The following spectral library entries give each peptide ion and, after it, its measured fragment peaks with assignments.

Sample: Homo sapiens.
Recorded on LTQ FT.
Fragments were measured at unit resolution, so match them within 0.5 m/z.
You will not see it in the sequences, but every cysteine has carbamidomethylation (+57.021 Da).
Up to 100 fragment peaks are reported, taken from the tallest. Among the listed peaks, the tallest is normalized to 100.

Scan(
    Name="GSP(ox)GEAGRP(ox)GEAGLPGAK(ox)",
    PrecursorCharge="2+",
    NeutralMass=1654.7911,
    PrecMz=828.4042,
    peakList=[(309.10,1),(386.44,5),(387.18,2),(388.09,1),(416.18,2),(433.94,2),(453.45,2),(468.53,1),(479.29,2),(524.38,2),(578.26,5),(597.32,2),(624.54,1),(625.72,3),(629.54,6,"y(7)+"),(637.50,3),(673.10,6),(699.50,9),(713.53,3),(719.77,3),(728.39,2),(733.61,6),(746.30,6),(753.60,4),(756.59,17,"y(16)++"),(757.21,7),(783.50,3),(789.97,1),(798.22,5),(799.80,9,"y(17)++"),(800.99,2),(806.36,4),(809.50,4),(810.43,13),(815.61,100,"y(9)+"),(819.33,22,"parent-H2O++"),(920.69,4),(945.11,2),(963.20,1),(990.05,4),(1013.71,3),(1027.74,3,"b(11)+"),(1057.31,2),(1078.17,3),(1141.68,2,"y(12)+"),(1152.41,2),(1212.43,8),(1218.61,2),(1253.39,3),(1255.06,1),(1268.53,4),(1269.35,3),(1293.84,1),(1439.71,3),(1481.95,1),(1510.34,4),(1662.37,2)]
)
Probability: 99%

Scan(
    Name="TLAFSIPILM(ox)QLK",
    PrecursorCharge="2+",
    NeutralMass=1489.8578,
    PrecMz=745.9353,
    peakList=[(300.31,1),(310.21,2),(333.44,1),(373.30,2),(379.35,1),(388.17,6,"y(3)+"),(397.14,4),(408.43,1),(429.19,4),(430.05,1),(433.42,2,"b(4)+"),(450.09,1),(468.20,24),(469.42,10),(503.48,4),(515.37,3),(520.40,4,"b(5)+"),(530.92,1),(532.12,11),(535.28,9,"y(4)+"),(546.41,2),(547.13,2),(565.13,1),(571.43,3),(573.30,2),(575.22,7),(585.53,2),(597.45,14),(598.35,1),(603.44,2,"y(10)++"),(615.28,16,"b(6)-H2O+"),(616.34,12),(629.92,4),(630.95,1),(632.25,2),(633.30,27,"b(6)+"),(634.41,16),(639.39,2),(648.46,1),(653.30,4),(664.10,1),(678.67,2),(694.77,6),(701.15,5),(701.90,2),(702.57,3),(711.24,3),(718.63,2),(728.38,2),(729.26,3),(734.69,5),(737.12,12,"parent-H2O++"),(738.52,4),(762.20,2),(791.18,3),(811.83,1),(821.94,1),(826.54,3),(844.62,2),(858.48,100,"y(7)+"),(859.47,30,"y(7)+ 13C"),(860.51,11),(892.31,2),(893.40,3),(938.12,8),(956.71,3,"b(9)+"),(971.64,8,"y(8)+"),(972.80,2,"y(8)+ 13C"),(999.37,2),(1058.37,8,"y(9)+"),(1059.70,5),(1060.86,5),(1085.65,2),(1109.31,1),(1118.65,2),(1133.02,1),(1134.18,3),(1156.52,1),(1157.93,2),(1188.81,2),(1327.93,3),(1344.87,2),(1410.83,1)]
)
Probability: 95%